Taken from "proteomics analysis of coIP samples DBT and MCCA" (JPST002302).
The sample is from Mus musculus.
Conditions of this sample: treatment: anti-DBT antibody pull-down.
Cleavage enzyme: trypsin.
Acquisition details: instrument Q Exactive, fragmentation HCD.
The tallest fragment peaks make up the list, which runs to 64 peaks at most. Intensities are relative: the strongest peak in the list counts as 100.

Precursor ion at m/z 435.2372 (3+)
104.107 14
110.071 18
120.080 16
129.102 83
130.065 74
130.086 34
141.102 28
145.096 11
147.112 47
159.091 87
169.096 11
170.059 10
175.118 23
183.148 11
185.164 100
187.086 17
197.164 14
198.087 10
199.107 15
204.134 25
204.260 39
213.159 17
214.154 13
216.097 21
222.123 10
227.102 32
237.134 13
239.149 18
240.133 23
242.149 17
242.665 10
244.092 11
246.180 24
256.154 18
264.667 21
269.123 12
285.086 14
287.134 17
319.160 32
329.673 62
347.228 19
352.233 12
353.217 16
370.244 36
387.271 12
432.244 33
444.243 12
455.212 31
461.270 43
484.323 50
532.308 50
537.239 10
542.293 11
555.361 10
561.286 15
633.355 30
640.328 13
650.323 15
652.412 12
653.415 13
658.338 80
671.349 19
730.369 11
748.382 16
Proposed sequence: KQLWDTANTVK (confidence 0.99)
Formula: C58H94N16O18
Calculated mass: 1302.6932 Da
Backbone bonds with an ion: 8 of 10
Precursor neutral mass: 1302.690 Da
Order not fixed by the main ion series: K1-L3
Ions assigned:
mz,ion
159.091,immonium W
129.102,y1-H2O
532.308,y5
147.112,y1
461.270,y4
370.244,b3
130.086,y1-NH3
633.355,y6
246.180,y2
240.133,b2-NH3
671.349,b5
347.228,y3
239.149,b2-H2O
287.134,int TAN
748.382,y7
353.217,b3-NH3
120.080,b2-H2O²⁺
352.233,b3-H2O
269.123,int TAN-H2O
444.243,y4-NH3
730.369,y7-H2O